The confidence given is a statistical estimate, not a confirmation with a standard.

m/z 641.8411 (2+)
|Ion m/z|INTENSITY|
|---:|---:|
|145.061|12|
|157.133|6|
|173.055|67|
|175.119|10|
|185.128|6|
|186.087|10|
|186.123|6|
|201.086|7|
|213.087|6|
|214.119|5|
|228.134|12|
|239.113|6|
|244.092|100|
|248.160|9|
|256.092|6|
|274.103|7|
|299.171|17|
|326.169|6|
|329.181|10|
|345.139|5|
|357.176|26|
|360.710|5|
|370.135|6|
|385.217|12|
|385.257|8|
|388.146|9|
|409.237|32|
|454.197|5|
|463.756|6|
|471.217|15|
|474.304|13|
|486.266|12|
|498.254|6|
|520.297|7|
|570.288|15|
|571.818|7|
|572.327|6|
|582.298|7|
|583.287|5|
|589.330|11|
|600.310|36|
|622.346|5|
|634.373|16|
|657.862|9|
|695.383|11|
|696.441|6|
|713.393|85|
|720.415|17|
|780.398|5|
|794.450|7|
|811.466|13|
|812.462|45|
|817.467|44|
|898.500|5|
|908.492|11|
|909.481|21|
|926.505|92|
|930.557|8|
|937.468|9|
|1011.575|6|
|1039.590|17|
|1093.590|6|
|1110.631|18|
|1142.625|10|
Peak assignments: 248.160 (y2 +TK), 385.217 (y3 +H), 486.266 (y4 +T), 600.310 (y5 +N), 713.393 (y6 +I), 812.462 (y7 +V), 926.505 (y8 +N), 463.756 (y8^2+), 1039.590 (y9 +L), 520.297 (y9^2+), 1110.631 (y10 +A), 173.055 (b1 +[Carbamyl]-E), 244.092 (b2 +A), 357.176 (b3 +L), 471.217 (b4 +N), 570.288 (b5 +V), 582.298 (y5-18), 583.287 (y5-17), 695.383 (y6-18), 794.450 (y7-18), 908.492 (y8-18), 909.481 (y8-17), 1093.590 (y10-17), 454.197 (b4-17), 145.061 (a1), 329.181 (a3), 157.133 (internal AL-28), 185.128 (internal AL), 186.123 (internal NV-28), 214.119 (internal NV), 228.134 (internal LN), 239.113 (internal TH), 299.171 (internal ALN)
Peptide: [Carbamyl]-EALNVINTHTK (prob. 99%)
Modifications: carbamylation on the N-terminus
Elemental formula: C54H91N17O19
Calculated monoisotopic mass: 1281.6677 Da
Mass error: -0.1 ppm
Explained intensity: 69%
Cleavages seen: 9 of 10

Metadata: The sample was prepared from Homo sapiens. Conditions of this sample: strain: NB4; material: cells; medium: RPMI-1640; method: label-free nanoLC-MS/MS, Q Exactive, Top10 HCD. The protein sample was treated with trypsin for digestion. Fragmentation | HCD.